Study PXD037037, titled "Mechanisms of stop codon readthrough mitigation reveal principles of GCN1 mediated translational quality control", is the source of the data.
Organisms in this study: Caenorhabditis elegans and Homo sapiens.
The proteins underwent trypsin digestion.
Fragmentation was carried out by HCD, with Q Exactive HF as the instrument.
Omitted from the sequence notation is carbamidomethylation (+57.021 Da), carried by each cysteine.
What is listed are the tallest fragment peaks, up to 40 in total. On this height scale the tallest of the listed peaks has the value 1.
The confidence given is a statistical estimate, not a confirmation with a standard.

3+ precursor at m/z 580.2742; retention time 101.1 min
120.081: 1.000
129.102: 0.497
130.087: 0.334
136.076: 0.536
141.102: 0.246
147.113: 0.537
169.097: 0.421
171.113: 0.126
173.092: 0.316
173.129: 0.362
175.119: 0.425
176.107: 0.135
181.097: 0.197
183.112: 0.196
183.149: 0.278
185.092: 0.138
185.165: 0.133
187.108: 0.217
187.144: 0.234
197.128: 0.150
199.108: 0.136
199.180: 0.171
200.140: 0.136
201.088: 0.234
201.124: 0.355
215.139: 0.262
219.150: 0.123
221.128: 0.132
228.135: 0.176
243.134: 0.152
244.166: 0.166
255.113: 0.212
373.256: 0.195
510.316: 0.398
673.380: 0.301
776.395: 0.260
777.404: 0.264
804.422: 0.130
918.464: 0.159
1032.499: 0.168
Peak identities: 175.12 is y_1, 373.26 is y_3, 510.32 is y_4, 673.38 is y_5, 804.42 is y_6, 918.46 is y_7, 1032.50 is y_8, 181.10 is b_2-CH4SO, 120.08 is Imm-F, 136.08 is Imm-Y
Suggested sequence: M[Oxidation]PFDTVNNMYHVVR
Conf.: 99%
Also possible: none
PTMs: oxidation on M1
Elemental formula: C76H115N21O22S2
Precursor mass error: +2.3 ppm
Source protein: Tyramine beta-hydroxylase (tbh-1, Q9XTQ6)
Observed mass: 1737.801 Da